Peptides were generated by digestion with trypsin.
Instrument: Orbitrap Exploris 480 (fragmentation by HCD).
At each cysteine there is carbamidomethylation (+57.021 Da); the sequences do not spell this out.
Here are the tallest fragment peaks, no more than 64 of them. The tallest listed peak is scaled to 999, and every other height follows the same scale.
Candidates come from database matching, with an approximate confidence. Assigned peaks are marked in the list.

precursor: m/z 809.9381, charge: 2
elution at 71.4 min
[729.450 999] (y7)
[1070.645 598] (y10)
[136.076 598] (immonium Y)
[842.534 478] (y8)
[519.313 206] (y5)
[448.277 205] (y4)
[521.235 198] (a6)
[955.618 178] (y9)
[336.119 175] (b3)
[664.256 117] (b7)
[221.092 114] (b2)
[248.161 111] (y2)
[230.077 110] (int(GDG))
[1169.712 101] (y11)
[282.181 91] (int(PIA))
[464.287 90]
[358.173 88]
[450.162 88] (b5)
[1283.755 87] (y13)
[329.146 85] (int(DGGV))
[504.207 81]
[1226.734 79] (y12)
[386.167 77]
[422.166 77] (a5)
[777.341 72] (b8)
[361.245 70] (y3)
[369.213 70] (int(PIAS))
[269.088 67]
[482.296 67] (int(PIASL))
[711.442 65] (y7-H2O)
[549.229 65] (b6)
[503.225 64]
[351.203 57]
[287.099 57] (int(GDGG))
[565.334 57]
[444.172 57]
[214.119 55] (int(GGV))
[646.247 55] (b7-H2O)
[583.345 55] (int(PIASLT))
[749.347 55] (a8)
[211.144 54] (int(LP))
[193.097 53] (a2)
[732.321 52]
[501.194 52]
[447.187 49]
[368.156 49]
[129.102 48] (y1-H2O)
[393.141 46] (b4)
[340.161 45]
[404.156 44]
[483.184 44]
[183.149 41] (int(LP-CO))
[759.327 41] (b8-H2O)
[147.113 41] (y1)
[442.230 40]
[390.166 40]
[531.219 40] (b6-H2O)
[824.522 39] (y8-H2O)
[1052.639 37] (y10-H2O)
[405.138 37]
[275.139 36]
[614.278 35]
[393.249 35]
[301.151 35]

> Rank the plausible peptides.
YGDGGVDILPIASLTK (very high, 99%)

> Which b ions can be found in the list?
b2, b3, b4, b5, b6, b7 and b8.

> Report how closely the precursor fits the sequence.
The expected m/z is 809.9380, making the error +0.2 ppm.